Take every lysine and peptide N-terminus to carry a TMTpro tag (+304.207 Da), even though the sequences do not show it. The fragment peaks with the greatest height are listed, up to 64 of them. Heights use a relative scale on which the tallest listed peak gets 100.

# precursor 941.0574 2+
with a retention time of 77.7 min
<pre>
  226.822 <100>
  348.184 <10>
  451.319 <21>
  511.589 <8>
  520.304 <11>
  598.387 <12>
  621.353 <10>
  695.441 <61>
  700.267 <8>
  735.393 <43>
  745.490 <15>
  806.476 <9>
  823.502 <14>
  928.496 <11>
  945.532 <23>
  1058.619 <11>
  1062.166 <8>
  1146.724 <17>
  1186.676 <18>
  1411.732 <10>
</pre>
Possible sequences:
1. NTTNPLLQPFK: 99%
Modifications: only the fixed ones
Chemical formula: C74[13C]14H143N17[15N]4O23
Cleavages seen: 8 of 10
Source protein: Peptidyl-dipeptidase (dcp, Q6MII6)
Protein positions: 2-12
Organism: Bdellovibrio bacteriovorus
Order taken from the database: N1-T2, P5-L6
Annotation: y1 (451.319) | b2 (520.304) | y2 (598.387) | b3 (621.353) | y3 (695.441) | b4 (735.393) | y4-17 (806.476) | y4 (823.502) | b6-17 (928.496) | b6 (945.532) | b7 (1058.619) | y7 (1146.724) | b8 (1186.676)

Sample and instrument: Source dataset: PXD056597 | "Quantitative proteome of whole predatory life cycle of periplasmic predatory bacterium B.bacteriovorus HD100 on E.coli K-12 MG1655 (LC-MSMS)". Sample source (organism): Bdellovibrio bacteriovorus HD100. Conditions of this sample: strain: HD100 and K-12 MG1655; material: cell pellet; genotype: wild type; medium: Ca/HEPES buffer. enzyme=trypsin. The spectra were recorded on Orbitrap Fusion Lumos.